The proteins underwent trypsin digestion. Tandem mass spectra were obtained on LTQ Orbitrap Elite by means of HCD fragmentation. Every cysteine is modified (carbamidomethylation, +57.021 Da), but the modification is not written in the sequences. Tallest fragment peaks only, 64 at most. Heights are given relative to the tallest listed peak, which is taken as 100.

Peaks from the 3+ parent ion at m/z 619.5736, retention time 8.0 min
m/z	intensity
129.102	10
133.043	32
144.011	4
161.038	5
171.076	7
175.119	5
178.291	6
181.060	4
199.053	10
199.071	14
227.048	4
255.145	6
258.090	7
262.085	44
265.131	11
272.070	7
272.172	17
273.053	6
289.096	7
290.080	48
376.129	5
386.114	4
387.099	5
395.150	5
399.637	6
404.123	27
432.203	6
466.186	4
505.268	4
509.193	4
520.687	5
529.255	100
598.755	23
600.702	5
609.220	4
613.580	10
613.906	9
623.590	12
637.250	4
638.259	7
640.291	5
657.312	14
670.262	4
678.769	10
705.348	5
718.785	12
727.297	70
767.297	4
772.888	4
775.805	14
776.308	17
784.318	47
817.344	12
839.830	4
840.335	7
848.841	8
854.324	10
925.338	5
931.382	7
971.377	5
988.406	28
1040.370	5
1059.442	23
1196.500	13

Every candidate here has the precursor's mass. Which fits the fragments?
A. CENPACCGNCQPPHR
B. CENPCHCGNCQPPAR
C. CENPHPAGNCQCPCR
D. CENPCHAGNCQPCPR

Best fit: D
Matched b and y ions by option: 7 for A, 11 for B, 8 for C and 22 for D.

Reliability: 99%
Explained peaks: y1 = 175.119, y2 = 272.172, y3 = 432.203, y4 = 529.255, y4++ = 265.131, y5 = 657.312, y6 = 817.344, y7 = 931.382, y8 = 988.406, y9 = 1059.442, y10 = 1196.500, y10++ = 598.755, y11++ = 678.769, y12++ = 727.297, y13++ = 784.318, y14++ = 848.841, b2 = 290.080, b3 = 404.123, b6++ = 399.637, b9 = 1040.370, b9++ = 520.687, b10++ = 600.702, y2-NH3 = 255.145, y5-NH3 = 640.291, y8-NH3 = 971.377, y11-NH3++ = 670.262, y12-NH3++ = 718.785, y13-NH3++ = 775.805, y14-H2O++ = 839.830, y14-NH3++ = 840.335, b2-H2O = 272.070, b3-H2O = 386.114, b3-NH3 = 387.099, a1 = 133.043, a2 = 262.085, a3 = 376.129, internal PC = 258.090, internal CQ = 289.096, internal PCH = 395.150, internal PCHA = 466.186, internal NPCH = 509.193, internal PCHAGN = 637.250, y13-NH3++ isotope = 776.308